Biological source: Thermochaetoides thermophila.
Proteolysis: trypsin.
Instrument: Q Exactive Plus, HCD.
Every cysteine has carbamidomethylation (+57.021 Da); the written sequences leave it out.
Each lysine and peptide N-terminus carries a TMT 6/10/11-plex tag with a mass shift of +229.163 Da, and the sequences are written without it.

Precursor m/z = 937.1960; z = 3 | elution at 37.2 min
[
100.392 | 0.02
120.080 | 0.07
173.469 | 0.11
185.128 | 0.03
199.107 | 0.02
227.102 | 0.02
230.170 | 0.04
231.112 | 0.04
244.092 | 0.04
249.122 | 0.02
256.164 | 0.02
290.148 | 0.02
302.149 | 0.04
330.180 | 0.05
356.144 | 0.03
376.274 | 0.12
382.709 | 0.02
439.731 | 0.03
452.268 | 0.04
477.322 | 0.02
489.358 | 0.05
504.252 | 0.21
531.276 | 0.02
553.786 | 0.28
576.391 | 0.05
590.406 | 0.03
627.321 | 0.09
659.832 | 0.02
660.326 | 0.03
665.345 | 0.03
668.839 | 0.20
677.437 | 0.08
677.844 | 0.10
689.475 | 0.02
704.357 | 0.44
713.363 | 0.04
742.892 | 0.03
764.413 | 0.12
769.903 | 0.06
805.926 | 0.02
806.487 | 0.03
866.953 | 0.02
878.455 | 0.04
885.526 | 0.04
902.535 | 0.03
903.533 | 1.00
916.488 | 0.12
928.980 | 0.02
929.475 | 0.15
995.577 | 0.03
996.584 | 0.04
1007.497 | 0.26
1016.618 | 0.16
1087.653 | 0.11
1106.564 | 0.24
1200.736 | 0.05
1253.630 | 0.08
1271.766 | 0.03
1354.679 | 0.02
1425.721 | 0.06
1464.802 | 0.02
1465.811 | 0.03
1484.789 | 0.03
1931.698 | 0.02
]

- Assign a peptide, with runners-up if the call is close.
  TGYNVNEVFTAIALAIPETSLK, near certain, 99%

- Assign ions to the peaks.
  120.080 [immonium F], 185.128 [internal AI], 199.107 [internal PE-CO], 227.102 [internal PE], 230.170 [intact tag], 231.112 [internal FT-H2O], 244.092 [internal NE], 249.122 [internal FT], 256.164 [internal AIA], 376.274 [y1], 452.268 [y6++], 489.358 [y2], 576.391 [y3], 665.345 [b4], 677.437 [y4], 764.413 [b5], 806.487 [y5], 878.455 [b6], 885.526 [y6-H2O], 903.533 [y6], 1007.497 [b7], 1016.618 [y7], 1087.653 [y8], 1106.564 [b8], 1200.736 [y9], 1253.630 [b9], 1271.766 [y10], 1354.679 [b10], 1425.721 [b11]

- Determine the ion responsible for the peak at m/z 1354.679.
  m/z 1354.679, ion b10, the first 10 residues (TGYNVNEVFT), charge 1+.

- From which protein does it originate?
  Vacuolar protein sorting-associated protein 21-like protein (CTHT_0070620, G0SHN0, Chaetomium thermophilum), residues 187 to 208.

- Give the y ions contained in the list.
  y1, y2, y3, y4, y5, y6, y7, y8, y9 and y10.